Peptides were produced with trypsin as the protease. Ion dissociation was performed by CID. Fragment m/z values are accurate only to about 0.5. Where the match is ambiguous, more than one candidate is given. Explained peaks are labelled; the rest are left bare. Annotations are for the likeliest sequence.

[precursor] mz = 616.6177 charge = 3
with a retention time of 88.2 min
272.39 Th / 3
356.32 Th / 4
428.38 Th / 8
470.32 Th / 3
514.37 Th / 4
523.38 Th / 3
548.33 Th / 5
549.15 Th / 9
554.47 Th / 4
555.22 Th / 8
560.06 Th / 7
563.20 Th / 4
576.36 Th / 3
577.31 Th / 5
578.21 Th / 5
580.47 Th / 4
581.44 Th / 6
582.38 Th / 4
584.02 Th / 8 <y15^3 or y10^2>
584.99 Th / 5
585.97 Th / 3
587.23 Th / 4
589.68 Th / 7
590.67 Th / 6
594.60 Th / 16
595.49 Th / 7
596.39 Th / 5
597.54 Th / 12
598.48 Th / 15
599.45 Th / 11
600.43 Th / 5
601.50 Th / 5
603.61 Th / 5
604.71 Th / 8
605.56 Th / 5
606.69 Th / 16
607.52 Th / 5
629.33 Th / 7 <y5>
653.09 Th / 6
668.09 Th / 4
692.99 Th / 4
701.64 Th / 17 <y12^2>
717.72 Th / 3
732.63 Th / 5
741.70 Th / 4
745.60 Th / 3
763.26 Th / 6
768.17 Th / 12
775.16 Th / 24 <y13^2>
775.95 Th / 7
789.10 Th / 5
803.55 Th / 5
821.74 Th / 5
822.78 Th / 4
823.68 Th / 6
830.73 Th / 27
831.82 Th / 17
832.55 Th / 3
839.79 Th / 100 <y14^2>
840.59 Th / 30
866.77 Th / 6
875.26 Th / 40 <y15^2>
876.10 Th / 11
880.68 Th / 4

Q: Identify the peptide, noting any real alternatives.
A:
  VAEFPHGYGSC[+71.0371]DEIPR (85%)
  something unlisted (15%)

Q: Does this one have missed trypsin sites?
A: It has none.